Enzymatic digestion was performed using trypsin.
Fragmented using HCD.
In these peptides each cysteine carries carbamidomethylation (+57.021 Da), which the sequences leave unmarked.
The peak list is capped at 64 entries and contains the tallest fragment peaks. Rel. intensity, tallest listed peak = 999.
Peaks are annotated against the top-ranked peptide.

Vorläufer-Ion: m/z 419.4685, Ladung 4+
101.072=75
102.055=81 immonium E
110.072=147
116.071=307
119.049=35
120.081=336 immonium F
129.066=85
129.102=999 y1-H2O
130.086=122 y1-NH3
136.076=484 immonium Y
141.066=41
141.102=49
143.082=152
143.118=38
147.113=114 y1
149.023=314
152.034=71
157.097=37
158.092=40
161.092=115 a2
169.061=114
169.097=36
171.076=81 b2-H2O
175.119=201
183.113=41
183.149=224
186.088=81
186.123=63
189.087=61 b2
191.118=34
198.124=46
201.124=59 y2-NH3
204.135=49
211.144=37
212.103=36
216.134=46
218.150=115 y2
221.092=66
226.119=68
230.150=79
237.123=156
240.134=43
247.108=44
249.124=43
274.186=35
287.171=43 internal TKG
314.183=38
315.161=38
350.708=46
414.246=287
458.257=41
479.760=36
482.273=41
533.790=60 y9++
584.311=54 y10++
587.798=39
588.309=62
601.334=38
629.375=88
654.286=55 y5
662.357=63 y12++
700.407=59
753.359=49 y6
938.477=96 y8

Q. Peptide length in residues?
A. The peptide is 15 residues long.

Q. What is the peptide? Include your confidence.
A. {"STYGVTKGKVCFEAK": "99%"}